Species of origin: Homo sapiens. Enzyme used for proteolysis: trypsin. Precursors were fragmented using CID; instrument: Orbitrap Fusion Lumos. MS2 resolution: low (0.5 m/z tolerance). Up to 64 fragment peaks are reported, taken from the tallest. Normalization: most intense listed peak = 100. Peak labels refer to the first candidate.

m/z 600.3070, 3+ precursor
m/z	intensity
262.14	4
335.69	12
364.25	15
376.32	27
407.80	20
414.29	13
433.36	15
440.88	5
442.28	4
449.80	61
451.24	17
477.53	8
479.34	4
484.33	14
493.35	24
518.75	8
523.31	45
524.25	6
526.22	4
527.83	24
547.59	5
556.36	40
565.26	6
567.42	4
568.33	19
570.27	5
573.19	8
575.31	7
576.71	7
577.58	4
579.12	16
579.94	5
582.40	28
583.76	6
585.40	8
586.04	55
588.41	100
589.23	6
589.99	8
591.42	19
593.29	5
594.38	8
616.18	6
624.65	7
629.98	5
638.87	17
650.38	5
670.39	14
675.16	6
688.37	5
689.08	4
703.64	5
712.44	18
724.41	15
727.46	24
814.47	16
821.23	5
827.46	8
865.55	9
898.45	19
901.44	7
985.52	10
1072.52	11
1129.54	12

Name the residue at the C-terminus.
Lysine, i.e. K.

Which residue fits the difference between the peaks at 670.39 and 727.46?
Delta = 57.07; match: glycine (G) (residue mass 57.02).

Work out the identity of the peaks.
y1 at 376.32, y2 at 523.31, y2^2 at 262.14, y3 at 670.39, y3^2 at 335.69, y4 at 727.46, y4^2 at 364.25, y5 at 814.47, y5^2 at 407.80, y6 at 901.44, y6^2 at 451.24, b6 at 827.46, b6^2 at 414.29, b7 at 898.45, b7^2 at 449.80, b8 at 985.52, b8^2 at 493.35, b9 at 1072.52, b10 at 1129.54, b10^2 at 565.26, b11^2 at 638.87, b12^2 at 712.44, y6-18^2 at 442.28, b7-18^2 at 440.88, b8-18^2 at 484.33, b9-18^2 at 527.83, b10-18^2 at 556.36, y2 13C at 524.25

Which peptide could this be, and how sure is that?
(tmt)-AEEGPNASSGFM(ox)K(tmt)
Probability correct: 99%